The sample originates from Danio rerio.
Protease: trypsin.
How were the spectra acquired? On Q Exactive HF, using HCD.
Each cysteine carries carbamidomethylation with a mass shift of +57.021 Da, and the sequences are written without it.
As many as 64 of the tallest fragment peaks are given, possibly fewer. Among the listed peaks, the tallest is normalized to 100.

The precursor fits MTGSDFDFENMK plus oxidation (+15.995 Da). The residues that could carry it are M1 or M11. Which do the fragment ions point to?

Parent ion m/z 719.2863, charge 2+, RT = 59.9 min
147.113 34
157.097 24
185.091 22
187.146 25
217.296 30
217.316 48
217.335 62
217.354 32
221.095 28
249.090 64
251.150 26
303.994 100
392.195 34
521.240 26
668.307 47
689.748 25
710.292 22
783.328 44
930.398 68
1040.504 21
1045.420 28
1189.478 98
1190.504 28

When tested against b2 at 249.090, y7 at 930.398 and y10 at 1189.478, the placement at M1 holds and the placement at M11 does not. The modification resides on M1; written in full, M[Oxidation]TGSDFDFENMK.

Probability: 0.99
Assigned peaks: y10 (1189.478), y7 (930.398), b2 (249.090), y5 (668.307), y6 (783.328), y1 (147.113), y3 (392.195), y8 (1045.420), a2 (221.095), y4 (521.240), p-H2O++ (710.292), b2-CH4SO (185.091)